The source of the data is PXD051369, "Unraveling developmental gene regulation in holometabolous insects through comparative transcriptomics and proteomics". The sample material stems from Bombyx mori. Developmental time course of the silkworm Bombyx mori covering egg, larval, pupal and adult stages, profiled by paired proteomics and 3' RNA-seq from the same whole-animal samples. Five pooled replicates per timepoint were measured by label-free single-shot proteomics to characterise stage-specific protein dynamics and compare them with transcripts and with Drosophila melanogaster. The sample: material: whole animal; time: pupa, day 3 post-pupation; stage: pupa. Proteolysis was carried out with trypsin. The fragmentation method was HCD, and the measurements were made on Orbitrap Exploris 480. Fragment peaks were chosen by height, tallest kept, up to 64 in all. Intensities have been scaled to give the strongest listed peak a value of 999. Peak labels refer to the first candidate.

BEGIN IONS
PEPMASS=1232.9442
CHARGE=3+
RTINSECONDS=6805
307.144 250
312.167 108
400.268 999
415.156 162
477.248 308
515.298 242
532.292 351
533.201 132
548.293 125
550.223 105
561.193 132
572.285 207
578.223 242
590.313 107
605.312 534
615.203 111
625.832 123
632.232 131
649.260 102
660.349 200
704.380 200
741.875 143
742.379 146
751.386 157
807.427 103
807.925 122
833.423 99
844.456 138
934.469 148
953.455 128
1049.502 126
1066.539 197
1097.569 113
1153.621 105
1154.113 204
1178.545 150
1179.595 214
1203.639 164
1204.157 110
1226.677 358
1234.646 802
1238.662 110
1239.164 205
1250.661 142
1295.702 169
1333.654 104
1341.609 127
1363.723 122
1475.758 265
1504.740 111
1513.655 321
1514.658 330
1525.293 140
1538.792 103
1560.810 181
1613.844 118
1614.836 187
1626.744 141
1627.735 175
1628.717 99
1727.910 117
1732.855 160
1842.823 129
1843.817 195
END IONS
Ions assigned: 307.144: y2 | 477.248: y4 | 548.293: y5 | 605.312: y6 | 704.380: y7 | 833.423: y8 | 934.469: y9 | 1049.502: y10 | 1178.545: y11 | 1341.609: y12 | 1513.655: y14 | 1626.744: y15 | 1842.823: y17 | 953.455: b9 | 1066.539: b10 | 590.313: b11 2+ | 1250.661: b12 | 625.832: b12 2+ | 1613.844: b15 | 807.427: b15 2+ | 660.349: b13-H2O 2+ | 741.875: b14-H2O 2+ | 742.379: b14-H2O 2+ isotope | 807.925: b15 2+ isotope | 1514.658: y14 isotope | 1614.836: b15 isotope | 1627.735: y15 isotope | 1843.817: y17 isotope
Potential peptides: {"LPC[Carbamidomethyl]SSVTHALLASYLLQSELGDYEDTEVGAGLC[Carbamidomethyl]K": "90%"}
Mods: carbamidomethylation on C3 and carbamidomethylation on C33; Precursor mass error: +11.1 ppm; Explained intensity: 41%; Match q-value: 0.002; Neutral mass: 3695.811 Da